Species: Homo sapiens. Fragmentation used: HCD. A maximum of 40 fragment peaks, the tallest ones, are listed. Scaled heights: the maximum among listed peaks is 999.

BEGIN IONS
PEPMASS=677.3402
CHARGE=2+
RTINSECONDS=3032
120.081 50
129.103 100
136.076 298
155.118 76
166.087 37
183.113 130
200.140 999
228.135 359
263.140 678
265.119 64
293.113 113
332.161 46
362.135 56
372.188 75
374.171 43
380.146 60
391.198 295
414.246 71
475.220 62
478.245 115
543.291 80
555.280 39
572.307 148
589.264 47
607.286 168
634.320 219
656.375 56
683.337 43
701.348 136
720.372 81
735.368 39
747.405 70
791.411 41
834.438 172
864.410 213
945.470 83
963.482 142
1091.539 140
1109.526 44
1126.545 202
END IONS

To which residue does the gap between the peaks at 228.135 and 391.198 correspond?
Here the gap is 163.063, a match for tyrosine (Y) with its residue mass of 163.063.

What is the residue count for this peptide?
The peptide has 11 residues.

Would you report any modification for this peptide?
No modifications to list.

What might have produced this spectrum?
1. NLYESIKNEPF - 0.99

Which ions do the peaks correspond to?
y1	166.09
y2	263.14
y5	634.32
y6	747.41
y7	834.44
y8	963.48
y9	1126.55
b2	228.14
b3	391.20
b9	1091.54
y9-NH3	1109.53
b3-NH3	374.17
b5-H2O	589.26
b8-NH3	945.47
a2	200.14
internal YE-CO	265.12
internal YE	293.11
internal YES-H2O	362.14
internal KNE	372.19
internal YES	380.15
Imm-F	120.08
Imm-Y	136.08
Probable co-eluting peptide: TSFGSLTDSSEEALEGM(+15.99)VR (3+), giving y4 478.25, y5 607.29, y6 720.37, y7 791.41